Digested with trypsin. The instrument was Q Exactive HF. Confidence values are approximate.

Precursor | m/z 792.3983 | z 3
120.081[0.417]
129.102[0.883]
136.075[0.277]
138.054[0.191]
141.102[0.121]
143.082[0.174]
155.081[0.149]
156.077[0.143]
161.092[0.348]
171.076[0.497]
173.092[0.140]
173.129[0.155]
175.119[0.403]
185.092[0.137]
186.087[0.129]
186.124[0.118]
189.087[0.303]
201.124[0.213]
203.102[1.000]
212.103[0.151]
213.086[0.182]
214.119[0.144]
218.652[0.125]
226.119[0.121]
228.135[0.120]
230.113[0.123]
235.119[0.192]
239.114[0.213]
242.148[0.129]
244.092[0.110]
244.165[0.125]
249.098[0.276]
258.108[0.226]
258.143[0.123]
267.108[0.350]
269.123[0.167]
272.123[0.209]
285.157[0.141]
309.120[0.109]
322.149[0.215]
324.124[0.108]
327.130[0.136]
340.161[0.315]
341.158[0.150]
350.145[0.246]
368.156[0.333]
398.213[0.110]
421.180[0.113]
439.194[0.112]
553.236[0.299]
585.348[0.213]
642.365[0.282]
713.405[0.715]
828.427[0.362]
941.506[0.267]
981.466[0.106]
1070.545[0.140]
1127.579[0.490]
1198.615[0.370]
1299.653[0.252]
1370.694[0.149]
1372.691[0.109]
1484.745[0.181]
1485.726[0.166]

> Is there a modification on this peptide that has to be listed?
No.

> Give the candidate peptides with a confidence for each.
TSTSSSLGAVNATAGELDAGPGAGKR [0.99]

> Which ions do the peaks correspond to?
y8 at 713.405; b2-H2O at 171.076; y12 at 1127.579; y1 at 175.119; y13 at 1198.615; y9 at 828.427; a2 at 161.092; b2 at 189.087; y7 at 642.365; y10 at 941.506; y14 at 1299.653; int. AGE at 258.108; y6 at 585.348; b3-H2O at 272.123; y16 at 1484.745; int. GPG at 212.103; y15 at 1370.694; int. AVN at 285.157; y11 at 1070.545; int. LGA at 242.148; int. GAG at 186.087; int. TAG at 230.113; int. SLG at 258.143; int. AGP at 226.119; int. GAV at 228.135; int. DAG at 244.092

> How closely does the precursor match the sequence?
From the calculated m/z, 792.3981, an error of +0.3 ppm follows.

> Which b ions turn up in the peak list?
b2.

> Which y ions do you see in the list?
y1, y6, y7, y8, y9, y10, y11, y12, y13, y14, y15 and y16.